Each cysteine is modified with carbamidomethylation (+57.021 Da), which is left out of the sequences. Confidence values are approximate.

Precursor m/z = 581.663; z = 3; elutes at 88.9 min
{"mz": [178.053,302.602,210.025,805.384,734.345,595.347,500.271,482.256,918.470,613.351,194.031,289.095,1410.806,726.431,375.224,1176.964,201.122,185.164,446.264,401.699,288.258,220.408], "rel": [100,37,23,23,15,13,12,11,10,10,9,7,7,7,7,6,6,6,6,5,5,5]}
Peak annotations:
375.224: y3
446.264: y4
734.345: y7
805.384: y8
918.470: y9
201.122: b2
500.271: b5
613.351: b6
726.431: b7
482.256: b5-H2O
595.347: b6-H2O
289.095: int AGC
Best hit: ISLADLIVLAGCAAVEK
Estimated probability: 99%
Intensity explained: 38%
Bond coverage: 9 of 16
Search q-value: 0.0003
From protein: Catalase-peroxidase (katG, A0A1L9UU10)
Measured neutral mass: 1741.967 Da

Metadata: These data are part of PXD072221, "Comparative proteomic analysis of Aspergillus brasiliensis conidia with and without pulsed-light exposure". The sample was sourced from Aspergillus brasiliensis CBS 101740. Shotgun proteomics compared Aspergillus brasiliensis conidia exposed to a high-fluence pulsed-light treatment (xenon lamp) with untreated conidia, to assess molecular alterations such as oxidative damage. Four biological replicates per condition, label-free. Peptides were produced with trypsin as the protease. Spectra from Q Exactive HF.